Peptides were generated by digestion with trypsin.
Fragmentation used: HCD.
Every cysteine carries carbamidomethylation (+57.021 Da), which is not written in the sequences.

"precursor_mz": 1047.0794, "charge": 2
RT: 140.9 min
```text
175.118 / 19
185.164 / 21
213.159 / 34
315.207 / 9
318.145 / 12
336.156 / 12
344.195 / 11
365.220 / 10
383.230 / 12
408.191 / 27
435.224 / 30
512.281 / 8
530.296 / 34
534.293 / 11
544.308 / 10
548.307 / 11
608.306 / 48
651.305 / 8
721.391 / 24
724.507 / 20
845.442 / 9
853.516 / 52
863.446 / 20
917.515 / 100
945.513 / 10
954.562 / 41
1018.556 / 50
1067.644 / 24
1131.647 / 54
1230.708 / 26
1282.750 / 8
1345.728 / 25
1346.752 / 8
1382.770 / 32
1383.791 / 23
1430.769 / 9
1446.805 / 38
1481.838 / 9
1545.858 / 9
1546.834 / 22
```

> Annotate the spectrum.
408.191 = y4 | 608.306 = y6 +SL | 721.391 = y7 +L | 917.515 = y9 +PV | 1018.556 = y10 +T | 1131.647 = y11 +L | 1230.708 = y12 +V | 1345.728 = y13 +D | 1446.805 = y14 +T | 1545.858 = y15 +V | 213.159 = b2 +IV | 548.307 = b5 +TSF | 863.446 = b8 +VTD | 344.195 = y4-CH4SO | 544.308 = y6-CH4SO | 853.516 = y9-CH4SO | 954.562 = y10-CH4SO | 1067.644 = y11-CH4SO | 383.230 = b4-H2O | 530.296 = b5-H2O | 845.442 = b8-H2O | 185.164 = a2 | 318.145 = internal LGM[Oxidation] | 336.156 = internal TSF | 435.224 = internal VTSF

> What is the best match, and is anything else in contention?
{"IVTSFVTDVLTPVLSLGM[Oxidation]GK": "high"}

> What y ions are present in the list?
y4, y6, y7, y9, y10, y11, y12, y13, y14 and y15.